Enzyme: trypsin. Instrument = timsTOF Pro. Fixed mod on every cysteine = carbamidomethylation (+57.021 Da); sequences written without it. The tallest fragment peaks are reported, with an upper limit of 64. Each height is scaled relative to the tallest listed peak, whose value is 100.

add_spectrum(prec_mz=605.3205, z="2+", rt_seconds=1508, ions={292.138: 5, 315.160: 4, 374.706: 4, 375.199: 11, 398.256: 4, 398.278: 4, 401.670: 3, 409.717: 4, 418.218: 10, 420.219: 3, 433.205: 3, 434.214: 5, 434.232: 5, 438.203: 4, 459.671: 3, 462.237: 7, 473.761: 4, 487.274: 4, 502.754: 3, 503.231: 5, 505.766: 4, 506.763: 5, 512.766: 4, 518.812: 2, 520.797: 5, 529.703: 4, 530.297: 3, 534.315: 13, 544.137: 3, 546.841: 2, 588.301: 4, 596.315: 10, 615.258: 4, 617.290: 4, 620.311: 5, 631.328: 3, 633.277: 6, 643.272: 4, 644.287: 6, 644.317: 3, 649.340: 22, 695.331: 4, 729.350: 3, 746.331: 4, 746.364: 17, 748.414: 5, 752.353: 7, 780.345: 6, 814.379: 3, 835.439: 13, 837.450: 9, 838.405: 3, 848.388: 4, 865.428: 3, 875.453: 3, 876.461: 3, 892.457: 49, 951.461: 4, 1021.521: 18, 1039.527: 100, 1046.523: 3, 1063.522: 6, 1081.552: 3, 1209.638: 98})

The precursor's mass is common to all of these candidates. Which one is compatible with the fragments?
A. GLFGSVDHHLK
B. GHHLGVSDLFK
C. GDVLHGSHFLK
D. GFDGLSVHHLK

Pick A, GLFGSVDHHLK.

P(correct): 0.99
Annotation: {"374.706": "y6++", "375.199": "b4+", "409.717": "y7-NH3++", "418.218": "y7++", "462.237": "b5+", "503.231": "int DHHL", "534.315": "y4+", "596.315": "p-H2O++", "631.328": "y5-H2O+", "649.340": "y5+", "748.414": "y6+", "835.439": "y7+", "875.453": "y8-NH3+", "892.457": "y8+", "1021.521": "y9-H2O+", "1039.527": "y9+", "1063.522": "b10+", "1209.638": "p+"}